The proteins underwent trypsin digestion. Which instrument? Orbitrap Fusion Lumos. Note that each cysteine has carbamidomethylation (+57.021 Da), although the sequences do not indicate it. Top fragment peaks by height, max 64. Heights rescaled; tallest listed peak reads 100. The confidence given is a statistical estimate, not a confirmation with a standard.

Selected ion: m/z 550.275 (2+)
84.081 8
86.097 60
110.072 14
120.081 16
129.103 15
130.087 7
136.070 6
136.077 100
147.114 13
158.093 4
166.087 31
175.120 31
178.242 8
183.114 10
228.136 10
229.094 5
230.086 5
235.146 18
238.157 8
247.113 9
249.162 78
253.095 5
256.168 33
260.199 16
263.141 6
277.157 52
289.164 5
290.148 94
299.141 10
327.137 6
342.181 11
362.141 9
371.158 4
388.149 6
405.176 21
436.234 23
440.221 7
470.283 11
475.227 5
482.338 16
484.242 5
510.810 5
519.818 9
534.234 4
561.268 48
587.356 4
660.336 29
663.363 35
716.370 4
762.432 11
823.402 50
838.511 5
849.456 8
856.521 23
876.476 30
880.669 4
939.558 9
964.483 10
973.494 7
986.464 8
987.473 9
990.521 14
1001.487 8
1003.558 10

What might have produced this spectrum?
LYYVGVN(deam)DR (0.99)

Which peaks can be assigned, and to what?
Imm-L/I at 86.097, Imm-Y at 136.077, y1-NH3 at 158.093, y1 at 175.120, int YV-CO at 235.146, a2 at 249.162, int VGV at 256.168, int YV at 263.141, b2 at 277.157, y2 at 290.148, int YY-CO at 299.141, int YY at 327.137, y3-NH3 at 388.149, y3 at 405.176, b3 at 440.221, y5 at 561.268, y6 at 660.336, y7 at 823.402, y8 at 986.464, y8 isotope at 987.473

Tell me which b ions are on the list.
b2 and b3.